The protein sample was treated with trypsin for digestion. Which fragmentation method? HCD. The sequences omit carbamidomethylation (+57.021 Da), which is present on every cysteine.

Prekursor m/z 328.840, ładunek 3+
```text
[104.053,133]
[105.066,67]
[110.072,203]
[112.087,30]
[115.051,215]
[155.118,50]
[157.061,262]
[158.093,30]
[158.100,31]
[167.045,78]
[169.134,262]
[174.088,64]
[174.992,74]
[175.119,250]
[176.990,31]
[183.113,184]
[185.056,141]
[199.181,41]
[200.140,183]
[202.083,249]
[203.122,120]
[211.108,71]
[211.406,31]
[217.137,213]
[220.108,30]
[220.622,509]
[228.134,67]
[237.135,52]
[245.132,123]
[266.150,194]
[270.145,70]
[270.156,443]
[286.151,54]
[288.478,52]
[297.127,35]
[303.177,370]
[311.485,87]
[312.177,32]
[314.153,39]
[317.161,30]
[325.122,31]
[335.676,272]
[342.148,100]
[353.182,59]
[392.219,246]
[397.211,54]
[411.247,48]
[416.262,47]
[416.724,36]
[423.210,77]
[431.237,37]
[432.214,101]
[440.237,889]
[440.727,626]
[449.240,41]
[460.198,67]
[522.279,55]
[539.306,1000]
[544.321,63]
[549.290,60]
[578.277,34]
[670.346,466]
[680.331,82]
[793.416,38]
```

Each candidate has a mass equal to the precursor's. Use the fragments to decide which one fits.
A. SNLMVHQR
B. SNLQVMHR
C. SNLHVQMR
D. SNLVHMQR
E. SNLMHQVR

A
How many b and y ions does each candidate match? 11 for A, 7 for B, 6 for C, 7 for D and 8 for E.

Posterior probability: 99%
Fragment annotation: 104.053 Imm-M, 110.072 Imm-H, 112.087 Imm-R-NH3, 158.093 y1-NH3, 174.088 a2, 175.119 y1, 185.056 b2-NH3, 200.140 internal NL-CO, 202.083 b2, 217.137 internal LM-CO, 220.622 y3^2, 228.134 internal NL, 237.135 internal VH, 245.132 internal LM, 270.156 y4^2, 286.151 y2-NH3, 303.177 y2, 335.676 y5^2, 392.219 y6^2, 423.210 y3-NH3, 440.237 y3, 440.727 y7-NH3^2, 449.240 y7^2, 522.279 y4-NH3, 539.306 y4, 670.346 y5